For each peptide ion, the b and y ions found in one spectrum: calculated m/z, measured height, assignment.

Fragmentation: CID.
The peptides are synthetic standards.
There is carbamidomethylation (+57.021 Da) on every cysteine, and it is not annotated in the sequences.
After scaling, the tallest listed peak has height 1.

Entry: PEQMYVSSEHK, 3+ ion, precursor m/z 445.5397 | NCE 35
147.113 / 0.06 <y1>; 227.103 / 0.04 <b2>; 250.627 / 0.04 <y4(2+)>; 284.172 / 0.06 <y2>; 294.143 / 0.27 <y5(2+)>; 343.677 / 0.13 <y6(2+)>; 355.161 / 0.08 <b3>; 413.214 / 0.06 <y3>
425.209 / 0.04 <y7(2+)>; 486.202 / 0.37 <b4>; 490.729 / 0.02 <y8(2+)>; 500.246 / 0.27 <y4>; 554.758 / 0.12 <y9(2+)>; 587.278 / 1.00 <y5>; 594.753 / 0.19 <b10(2+)>; 619.280 / 0.10 <y10(2+)>
649.265 / 0.63 <b5>; 686.347 / 0.19 <y6>; 748.333 / 0.10 <b6>; 849.410 / 0.02 <y7>

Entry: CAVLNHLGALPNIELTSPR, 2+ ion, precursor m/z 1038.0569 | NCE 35
331.143 / 0.05 <b3>; 359.204 / 0.05 <y3>; 444.228 / 0.03 <b4>; 460.251 / 0.07 <y4>; 468.740 / 0.03 <b9(2+)>; 513.783 / 0.02 <y9(2+)>; 558.270 / 0.05 <b5>; 573.336 / 0.15 <y5>
573.808 / 0.07 <b11(2+)>; 630.830 / 0.03 <b12(2+)>; 634.354 / 0.03 <y12(2+)>; 687.372 / 0.03 <b13(2+)>; 695.329 / 0.27 <b6>; 702.378 / 0.12 <y6>; 751.893 / 0.03 <b14(2+)>; 759.425 / 0.07 <y14(2+)>
808.413 / 0.49 <b7>; 815.462 / 0.10 <y7>; 816.447 / 0.12 <y15(2+)>; 865.435 / 0.17 <b8>; 872.989 / 0.12 <y16(2+)>; 902.475 / 0.02 <b17(2+)>; 922.523 / 0.03 <y17(2+)>; 929.505 / 0.17 <y8>
936.472 / 0.32 <b9>; 951.001 / 0.05 <b18(2+)>; 958.042 / 0.07 <y18(2+)>; 1026.558 / 1.00 <y9>; 1049.556 / 0.27 <b10>; 1139.642 / 0.31 <y10>; 1146.609 / 0.02 <b11>; 1210.679 / 0.15 <y11>
1260.652 / 0.02 <b12>; 1267.700 / 0.95 <y12>; 1373.736 / 0.07 <b13>; 1380.785 / 0.44 <y13>; 1502.778 / 0.08 <b14>; 1517.844 / 0.14 <y14>; 1631.886 / 0.05 <y15>; 1803.942 / 0.03 <b17>
1900.995 / 0.03 <b18>

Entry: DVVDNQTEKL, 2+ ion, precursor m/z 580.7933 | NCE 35
215.103 / 0.13 <b2>; 260.197 / 0.07 <y2>; 314.171 / 0.10 <b3>; 389.239 / 0.02 <y3>; 429.198 / 0.02 <b4>; 473.746 / 1.00 <y8(2+)>; 490.287 / 0.05 <y4>; 515.246 / 0.13 <b9(2+)>
523.280 / 0.06 <y9(2+)>; 543.241 / 0.04 <b5>; 618.346 / 0.03 <y5>; 671.299 / 0.04 <b6>; 732.389 / 0.03 <y6>; 772.347 / 0.03 <b7>; 847.416 / 0.52 <y7>; 901.390 / 0.14 <b8>
946.484 / 0.26 <y8>; 1029.485 / 0.04 <b9>

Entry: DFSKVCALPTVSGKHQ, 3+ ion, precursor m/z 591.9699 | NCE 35
378.704 / 0.21 <y7(2+)>; 404.687 / 0.07 <b7(2+)>; 427.230 / 0.86 <y8(2+)>; 461.229 / 0.14 <b8(2+)>; 469.252 / 0.21 <y4>; 556.284 / 0.43 <y5>; 599.306 / 0.07 <y11(2+)>; 648.840 / 0.07 <y12(2+)>
655.352 / 0.21 <y6>; 712.888 / 0.21 <y13(2+)>; 756.400 / 1.00 <y7>; 808.366 / 0.29 <b7>; 814.417 / 0.36 <b15(2+)>; 853.453 / 0.57 <y8>; 921.450 / 0.43 <b8>

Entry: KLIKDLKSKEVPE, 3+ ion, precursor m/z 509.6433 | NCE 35
242.186 / 0.03 <b2>; 245.113 / 0.22 <y2>; 344.182 / 0.01 <y3>; 355.270 / 0.01 <b3>; 408.727 / 0.03 <y7(2+)>; 420.289 / 0.03 <b7(2+)>; 463.805 / 0.01 <b8(2+)>; 465.269 / 1.00 <y8(2+)>
473.224 / 0.03 <y4>; 483.365 / 0.04 <b4>; 522.782 / 0.02 <y9(2+)>; 527.853 / 0.01 <b9(2+)>; 586.830 / 0.02 <y10(2+)>; 592.374 / 0.02 <b10(2+)>; 598.392 / 0.23 <b5>; 601.319 / 0.03 <y5>
641.908 / 0.26 <b11(2+)>; 643.372 / 0.09 <y11(2+)>; 688.351 / 0.09 <y6>; 690.435 / 0.09 <b12(2+)>; 699.914 / 0.26 <y12(2+)>; 711.476 / 0.03 <b6>